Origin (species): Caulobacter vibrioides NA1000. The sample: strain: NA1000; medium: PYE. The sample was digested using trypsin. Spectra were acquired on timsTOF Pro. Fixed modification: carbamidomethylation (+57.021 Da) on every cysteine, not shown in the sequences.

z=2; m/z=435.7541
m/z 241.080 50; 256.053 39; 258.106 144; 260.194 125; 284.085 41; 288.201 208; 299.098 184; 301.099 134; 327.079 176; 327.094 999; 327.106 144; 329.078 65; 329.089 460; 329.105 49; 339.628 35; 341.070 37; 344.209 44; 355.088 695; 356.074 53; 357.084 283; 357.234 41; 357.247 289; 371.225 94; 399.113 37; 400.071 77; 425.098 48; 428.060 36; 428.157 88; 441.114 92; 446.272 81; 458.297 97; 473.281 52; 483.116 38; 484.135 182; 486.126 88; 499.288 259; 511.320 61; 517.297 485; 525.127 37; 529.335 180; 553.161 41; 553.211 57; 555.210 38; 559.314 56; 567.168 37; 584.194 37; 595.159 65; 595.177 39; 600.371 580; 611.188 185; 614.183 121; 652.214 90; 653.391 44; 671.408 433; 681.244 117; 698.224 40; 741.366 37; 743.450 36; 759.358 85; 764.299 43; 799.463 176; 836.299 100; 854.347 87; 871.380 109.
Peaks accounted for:
600.37: y6
671.41: y7
357.25: y3
529.34: y5
799.46: y9
260.19: y2
458.30: y4
511.32: y5-H2O
653.39: y7-H2O
Sequence: AGAAAATPLK
How sure: 0.99
PTMs: none; Elemental formula: C38H67N11O12; Error: -3.9 ppm; Bonds covered: 7 of 9; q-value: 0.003; Residues the ladder does not order: G2-A3, L9-K10